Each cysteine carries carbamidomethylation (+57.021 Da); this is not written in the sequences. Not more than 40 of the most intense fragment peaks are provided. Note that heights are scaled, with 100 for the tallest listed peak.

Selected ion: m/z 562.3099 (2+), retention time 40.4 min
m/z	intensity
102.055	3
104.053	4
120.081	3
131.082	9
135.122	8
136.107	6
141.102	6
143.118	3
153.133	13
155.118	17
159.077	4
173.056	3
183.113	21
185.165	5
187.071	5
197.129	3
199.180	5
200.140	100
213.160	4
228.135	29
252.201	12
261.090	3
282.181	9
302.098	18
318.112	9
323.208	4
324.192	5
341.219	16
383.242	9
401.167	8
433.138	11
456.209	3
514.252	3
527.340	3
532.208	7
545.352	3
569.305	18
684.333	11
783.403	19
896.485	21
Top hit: NLLVDGEMVK[+6.0201]
P(correct): 99%
Not ruled out: none
Formula: C42[13C]6H84N12O16S; Calculated monoisotopic mass: 1122.6050 Da; Error: +0.2 ppm; Explained intensity: 79%; Protein match: Mucin-2 (Fcgbpl1, E9PVG8); Location: 1729-1738; Protein's organism: Mus musculus; Order taken from the database: N1-L2, G6-E7
Matched peaks: 153.133: y1, 252.201: y2, 383.242: y3, 569.305: y5, 684.333: y6, 783.403: y7, 896.485: y8, 228.135: b2, 341.219: b3, 135.122: y1-H2O, 136.107: y1-NH3, 323.208: b3-H2O, 324.192: b3-NH3, 200.140: a2, 159.077: int. GE-CO, 173.056: int. DG, 185.165: int. LV-CO, 187.071: int. GE, 213.160: int. LV, 261.090: int. EM, 302.098: int. DGE, 318.112: int. GEM, 401.167: int. VDGE, 433.138: int. DGEM, 102.055: imm(E), 104.053: imm(M)

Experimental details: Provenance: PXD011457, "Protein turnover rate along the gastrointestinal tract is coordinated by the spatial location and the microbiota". The origin of the sample is Mus musculus. Recorded for this sample: treatment: germ-free. The digestion used trypsin. Frag. method: HCD.